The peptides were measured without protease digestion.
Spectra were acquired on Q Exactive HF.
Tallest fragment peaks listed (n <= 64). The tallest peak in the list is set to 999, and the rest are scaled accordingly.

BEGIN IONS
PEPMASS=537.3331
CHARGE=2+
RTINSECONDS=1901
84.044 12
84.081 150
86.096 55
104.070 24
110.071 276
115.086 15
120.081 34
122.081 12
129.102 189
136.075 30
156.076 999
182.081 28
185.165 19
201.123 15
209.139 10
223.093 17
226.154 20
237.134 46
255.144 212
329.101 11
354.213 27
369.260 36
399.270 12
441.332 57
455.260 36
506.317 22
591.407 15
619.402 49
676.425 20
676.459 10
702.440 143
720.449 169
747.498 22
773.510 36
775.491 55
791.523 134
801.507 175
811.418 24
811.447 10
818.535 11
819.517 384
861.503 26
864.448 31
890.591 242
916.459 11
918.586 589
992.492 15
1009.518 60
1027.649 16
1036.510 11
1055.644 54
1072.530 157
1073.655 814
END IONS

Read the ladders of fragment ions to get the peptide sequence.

The precursor has m/z 537.3331 and charge 2+, which gives a neutral mass of 1072.652 Da.

From a start of water plus a proton (19.018), the y ions read from the C-terminal end:
y1 156.076: +137.058 = H
y2 255.144: +99.068 = V
y3 354.213: +99.069 = V
y4 455.260: +101.047 = T
y 861.503: +406.243 = a gap, left open
Remainder from the last y ion to MH+: 212.16 = a gap, perhaps L/I + V

In the b series, reading runs from the N-terminus and begins at a proton (1.007):
b 369.260: +368.253 = a gap, left open
b 506.317: +137.057 = H
b 619.402: +113.085 = L/I
b 720.449: +101.047 = T
b 819.517: +99.068 = V
b 918.586: +99.069 = V
The last b ion falls 137.06 short of MH+ minus water, which corresponds to H

b 369.260 plus y 861.503 differs from the neutral mass plus two protons by 156.10 = R

Reading, N- to C-terminus: <gap 212.16>RHLTVVH (unresolved stretches are given as masses). Mass does not tell L from I, so L stands for either.

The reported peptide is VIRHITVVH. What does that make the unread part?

212.16 Da is VI, whose residues add up to 212.152.
Peptide mass: 1072.651 Da (calculated).

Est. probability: 99%
Ions assigned: 86.096 = imm L/I, 110.071 = imm H, 156.076 = y1, 185.165 = a2, 201.123 = int. TV, 237.134 = y2-H2O, 255.144 = y2, 354.213 = y3, 369.260 = b3, 455.260 = y4, 506.317 = b4, 591.407 = a5, 619.402 = b5, 702.440 = b6-H2O, 720.449 = b6, 791.523 = a7, 801.507 = b7-H2O, 819.517 = b7, 861.503 = y7, 890.591 = a8, 918.586 = b8, 1073.655 = parent